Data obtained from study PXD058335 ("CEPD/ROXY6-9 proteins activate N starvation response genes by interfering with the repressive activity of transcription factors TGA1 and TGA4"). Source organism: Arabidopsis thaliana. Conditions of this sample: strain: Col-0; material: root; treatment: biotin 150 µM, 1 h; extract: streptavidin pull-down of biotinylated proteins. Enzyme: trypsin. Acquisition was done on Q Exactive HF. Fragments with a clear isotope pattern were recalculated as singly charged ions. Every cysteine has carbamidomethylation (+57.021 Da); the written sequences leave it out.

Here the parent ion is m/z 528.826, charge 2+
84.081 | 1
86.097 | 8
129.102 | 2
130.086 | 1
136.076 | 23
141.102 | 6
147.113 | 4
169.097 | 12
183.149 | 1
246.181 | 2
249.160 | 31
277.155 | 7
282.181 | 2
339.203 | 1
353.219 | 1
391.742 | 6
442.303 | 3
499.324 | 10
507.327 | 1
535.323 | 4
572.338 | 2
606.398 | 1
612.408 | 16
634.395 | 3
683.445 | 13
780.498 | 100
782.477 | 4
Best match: YLPAIGPVVK [99%]
Modified residues: none | Chemical formula: C52H85N11O12 | Bonds covered: 7 of 9
Peaks accounted for:
84.081 | 1 (imm(K-NH3))
86.097 | 8 (imm(L/I))
129.102 | 2 (y1-H2O)
130.086 | 1 (y1-NH3)
136.076 | 23 (imm(Y))
141.102 | 6 (internal PA-CO)
147.113 | 4 (y1)
169.097 | 12 (internal PA)
183.149 | 1 (?)
246.181 | 2 (y2)
249.160 | 31 (a2)
277.155 | 7 (b2)
282.181 | 2 (internal LPA)
339.203 | 1 (internal PAIG)
353.219 | 1 (internal GPVV)
391.742 | 6 (?)
442.303 | 3 (y4)
499.324 | 10 (y5)
507.327 | 1 (?)
535.323 | 4 (internal PAIGPV)
572.338 | 2 (?)
606.398 | 1 (?)
612.408 | 16 (y6)
634.395 | 3 (?)
683.445 | 13 (y7)
780.498 | 100 (y8)
782.477 | 4 (?)